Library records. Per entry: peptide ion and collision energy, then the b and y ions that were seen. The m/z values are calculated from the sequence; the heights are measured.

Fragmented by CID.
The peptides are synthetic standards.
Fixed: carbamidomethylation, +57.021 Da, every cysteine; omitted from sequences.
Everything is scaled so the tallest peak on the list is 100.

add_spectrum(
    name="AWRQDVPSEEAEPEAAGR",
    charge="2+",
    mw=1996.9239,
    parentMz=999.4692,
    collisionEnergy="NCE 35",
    Mz=[657.310, 1341.628, 1242.560, 600.310, 1398.628, 756.379, 800.390, 1198.549, 929.432, 1069.506, 374.215, 1624.724, 870.911, 414.225, 1145.507, 1584.714, 963.951, 1269.586, 1456.655, 542.283, 729.353, 940.464, 1823.819, 728.831, 853.432, 912.413, 1058.475, 1695.761, 848.384],
    ab=[100, 88, 69, 56, 55, 27, 18, 17, 14, 14, 11, 11, 10, 6, 6, 6, 5, 5, 5, 4, 4, 4, 3, 2, 2, 2, 2, 2, 1],
    ion=["b5", "y13", "y12", "y6", "b12", "b6", "y8", "b10", "y9", "b9", "y4", "b14", "y16^2", "b3", "y11", "y15", "y17^2", "b11", "y14", "b4", "y7", "b8", "b17", "y14^2", "b7", "b17^2", "y10", "b15", "b15^2"]
)

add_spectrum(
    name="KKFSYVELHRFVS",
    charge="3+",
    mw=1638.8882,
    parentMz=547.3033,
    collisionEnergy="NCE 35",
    Mz=[756.404, 692.356, 645.347, 379.719, 508.288, 718.396, 758.431, 323.177, 882.472, 887.473, 767.930, 493.775, 654.361, 498.282, 566.811, 618.822, 257.197, 327.684, 441.740, 444.240, 753.429, 377.218, 491.298, 575.306, 995.556, 205.118, 986.542],
    ab=[100, 62, 31, 19, 13, 12, 12, 9, 8, 7, 6, 5, 5, 4, 4, 4, 3, 3, 3, 3, 3, 2, 2, 2, 2, 1, 1],
    ion=["y12^2", "y11^2", "y5", "y6^2", "y4", "b11^2", "y6", "y5^2", "b7", "y7", "b12^2", "y8^2", "b5", "b8^2", "b9^2", "y10^2", "b2", "b5^2", "b7^2", "y7^2", "b6", "b6^2", "b4", "y9^2", "b8", "y2", "y8"]
)

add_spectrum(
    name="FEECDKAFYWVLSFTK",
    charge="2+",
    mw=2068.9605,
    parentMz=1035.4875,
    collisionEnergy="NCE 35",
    Mz=[1190.625, 1261.662, 880.493, 897.432, 1389.757, 1475.630, 595.345, 1588.714, 1043.556, 1376.562, 482.261, 694.413, 1504.783, 832.911, 681.218, 809.313, 1027.419, 962.435, 1675.746, 395.229, 738.319, 1664.814, 566.192, 695.382, 1822.815, 688.784, 752.895, 911.911, 1793.857, 406.161, 794.861, 838.377, 1923.862, 514.213, 631.334],
    ab=[100, 78, 77, 54, 42, 35, 30, 29, 28, 24, 23, 23, 21, 20, 18, 16, 16, 14, 12, 8, 7, 7, 6, 6, 6, 4, 4, 4, 4, 3, 3, 3, 2, 1, 1],
    ion=["y9", "y10", "y7", "y14^2", "y11", "b11", "y5", "b12", "y8", "b10", "y4", "y6", "y12", "y13^2", "b5", "b6", "b8", "b15^2", "b13", "y3", "b11^2", "y13", "b4", "y11^2", "b14", "b10^2", "y12^2", "b14^2", "y14", "b3", "b12^2", "b13^2", "b15", "b8^2", "y10^2"]
)

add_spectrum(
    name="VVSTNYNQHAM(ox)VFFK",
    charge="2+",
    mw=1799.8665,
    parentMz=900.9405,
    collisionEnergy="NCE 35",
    Mz=[801.872, 758.391, 1137.551, 1360.631, 1507.700, 441.250, 1114.528, 1300.614, 687.353, 707.832, 1043.490, 851.406, 540.318, 1261.563, 294.181, 754.354, 1023.508, 778.373, 650.811, 1414.657, 1602.737, 1654.768, 680.819, 664.330, 631.285, 827.888, 895.449, 501.267, 387.224, 569.279, 906.432],
    ab=[100, 47, 27, 26, 21, 18, 17, 17, 15, 15, 14, 13, 12, 12, 9, 9, 9, 7, 6, 6, 6, 6, 5, 4, 3, 3, 3, 2, 1, 1, 1],
    ion=["y13^2", "y6", "y9", "b12", "b13", "y3", "b10", "y10", "y5", "y11^2", "b9", "y14^2", "y4", "b11", "y2", "b13^2", "y8", "b7", "y10^2", "y11", "y13", "b14", "b12^2", "b6", "b11^2", "b14^2", "y7", "b5", "b4", "y9^2", "b8"]
)

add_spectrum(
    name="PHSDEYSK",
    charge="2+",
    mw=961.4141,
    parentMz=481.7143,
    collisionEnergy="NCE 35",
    Mz=[728.310, 433.188, 235.119, 729.284, 526.251, 437.178, 397.208, 865.369, 816.316, 566.221, 641.278, 234.145, 147.113, 322.151],
    ab=[100, 93, 70, 38, 16, 14, 13, 10, 8, 7, 7, 4, 2, 2],
    ion=["y6", "y7^2", "b2", "b6", "y4", "b4", "y3", "y7", "b7", "b5", "y5", "y2", "y1", "b3"]
)

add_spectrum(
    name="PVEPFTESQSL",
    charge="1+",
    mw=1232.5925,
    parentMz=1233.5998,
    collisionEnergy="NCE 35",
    Mz=[908.436, 1015.473, 1102.505, 800.383, 1037.479, 887.415, 671.340, 570.292, 664.315, 434.225, 563.267, 1136.547],
    ab=[100, 50, 40, 28, 20, 13, 7, 5, 4, 1, 1, 1],
    ion=["y8", "b9", "b10", "b7", "y9", "b8", "b6", "b5", "y6", "y4", "y5", "y10"]
)

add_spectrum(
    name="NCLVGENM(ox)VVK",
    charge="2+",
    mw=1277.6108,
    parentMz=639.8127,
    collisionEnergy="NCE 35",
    Mz=[792.392, 891.460, 388.165, 487.233, 1004.544, 275.081, 1132.513, 582.791, 606.328, 735.371, 673.297, 1033.444, 246.181, 544.255, 345.250, 492.285, 934.376, 787.340],
    ab=[100, 50, 42, 38, 27, 21, 15, 12, 8, 8, 4, 4, 3, 3, 2, 2, 2, 1],
    ion=["y7", "y8", "b3", "b4", "y9", "b2", "b10", "y10^2", "y5", "y6", "b6", "b9", "y2", "b5", "y3", "y4", "b8", "b7"]
)

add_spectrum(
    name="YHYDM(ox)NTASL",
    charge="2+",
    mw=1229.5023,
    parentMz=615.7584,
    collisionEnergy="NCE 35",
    Mz=[1012.383, 550.211, 219.134, 506.695, 941.346, 1099.415, 840.298, 505.262, 726.255, 290.171, 301.130, 471.177, 464.193, 579.220, 391.219, 930.387, 767.324],
    ab=[100, 98, 39, 22, 19, 12, 10, 6, 6, 5, 5, 5, 4, 4, 2, 2, 1],
    ion=["b8", "b9^2", "y2", "b8^2", "b7", "b9", "b6", "y5", "b5", "y3", "b2", "b7^2", "b3", "b4", "y4", "y8", "y7"]
)

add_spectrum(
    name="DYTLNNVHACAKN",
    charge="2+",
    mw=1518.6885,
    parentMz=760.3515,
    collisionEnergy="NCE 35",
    Mz=[702.838, 700.320, 1027.474, 1028.480, 1259.547, 957.442, 563.261, 621.306, 694.325, 913.431, 492.223, 1188.510, 820.384, 380.145, 570.783, 799.388, 1140.558, 721.315, 332.193, 1241.606, 261.156, 493.229, 514.241, 279.098, 607.272, 457.219, 630.277, 1387.642, 594.759],
    ab=[100, 99, 76, 65, 61, 58, 56, 50, 46, 39, 36, 33, 28, 26, 26, 25, 22, 20, 12, 11, 10, 10, 10, 9, 6, 3, 3, 3, 2],
    ion=["y12^2", "y6", "y9", "b9", "b11", "b8", "y5", "y11^2", "b12^2", "y8", "y4", "b10", "b7", "b3", "y10^2", "y7", "y10", "b6", "y3", "y11", "y2", "b4", "y9^2", "b2", "b5", "y8^2", "b11^2", "b12", "b10^2"]
)